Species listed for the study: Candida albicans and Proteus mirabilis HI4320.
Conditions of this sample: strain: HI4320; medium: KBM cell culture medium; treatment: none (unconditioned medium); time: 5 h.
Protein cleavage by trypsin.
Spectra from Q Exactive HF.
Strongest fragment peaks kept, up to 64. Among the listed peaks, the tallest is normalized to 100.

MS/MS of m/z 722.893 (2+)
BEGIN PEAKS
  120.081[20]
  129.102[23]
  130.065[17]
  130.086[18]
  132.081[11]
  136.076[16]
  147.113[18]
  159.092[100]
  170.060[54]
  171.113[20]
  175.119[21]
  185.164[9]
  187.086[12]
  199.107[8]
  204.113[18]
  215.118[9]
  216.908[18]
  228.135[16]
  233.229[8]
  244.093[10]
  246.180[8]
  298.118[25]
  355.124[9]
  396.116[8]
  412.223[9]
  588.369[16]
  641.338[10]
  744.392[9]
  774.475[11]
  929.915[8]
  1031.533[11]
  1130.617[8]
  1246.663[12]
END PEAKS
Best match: WQDQLSVGSVVVK
Estimated probability: 0.90
Mods: none
Share of listed intensity explained: 38%
Protein's organism: Proteus mirabilis
Precursor neutral mass: 1443.771 Da
Order not fixed by the main ion series: W1-L5, S6-V7, G8-V11
Peak annotations:
129.102: y1-H2O
130.086: y1-NH3
147.113: y1
159.092: imm. W
246.180: y2
298.118: b2-NH3
588.369: y6
774.475: y8